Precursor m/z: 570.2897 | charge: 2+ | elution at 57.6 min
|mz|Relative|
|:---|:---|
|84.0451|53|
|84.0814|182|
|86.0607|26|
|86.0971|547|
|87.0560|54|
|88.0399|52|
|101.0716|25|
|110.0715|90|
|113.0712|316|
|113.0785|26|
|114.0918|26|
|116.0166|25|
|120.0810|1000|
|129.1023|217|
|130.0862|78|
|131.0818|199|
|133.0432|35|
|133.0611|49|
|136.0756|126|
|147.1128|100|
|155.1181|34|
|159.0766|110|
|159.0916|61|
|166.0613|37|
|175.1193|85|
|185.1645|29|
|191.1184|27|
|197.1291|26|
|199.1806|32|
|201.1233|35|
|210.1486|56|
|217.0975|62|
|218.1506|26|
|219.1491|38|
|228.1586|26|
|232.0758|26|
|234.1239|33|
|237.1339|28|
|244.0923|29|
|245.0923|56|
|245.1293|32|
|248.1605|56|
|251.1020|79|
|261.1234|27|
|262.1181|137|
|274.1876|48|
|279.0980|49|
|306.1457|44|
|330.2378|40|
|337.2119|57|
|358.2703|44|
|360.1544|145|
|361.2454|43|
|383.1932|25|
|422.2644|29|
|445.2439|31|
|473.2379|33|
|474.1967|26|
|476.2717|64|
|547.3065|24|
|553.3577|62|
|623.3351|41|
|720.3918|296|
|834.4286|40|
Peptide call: SAFNPFDLTK (confidence 99%)
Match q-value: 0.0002; Source protein: Catalase (RRG08_023249, A0AAE1DKQ3); Protein positions: 291-300; Protein's organism: Elysia crispata; Observed mass: 1138.565 Da; Order not shown by the fragments: S1-A2
Explained peaks: 120.0810 = imm(F) | 86.0971 = imm(L/I) | 720.3918 = y6 | 129.1023 = y1-18 | 131.0818 = a2 | 84.0814 = imm(K-17) | 360.1544 = internal PFD | 262.1181 = internal FN | 159.0766 = b2 | 147.1128 = y1 | 130.0862 = y1-17 | 476.2717 = y4 | 248.1605 = y2 | 87.0560 = imm(N) | 88.0399 = imm(D) | 306.1457 = b3 | 361.2454 = y3 | 623.3351 = y5 | 834.4286 = y7 | 473.2379 = internal PFDL | 234.1239 = internal FN-28 | 245.1293 = internal PF | 474.1967 = internal NPFD

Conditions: The sample material stems from Elysia crispata. Sample details: material: mucus; time: adult. Peptides were generated by digestion with trypsin. Note that the data were acquired on Q Exactive with HCD fragmentation.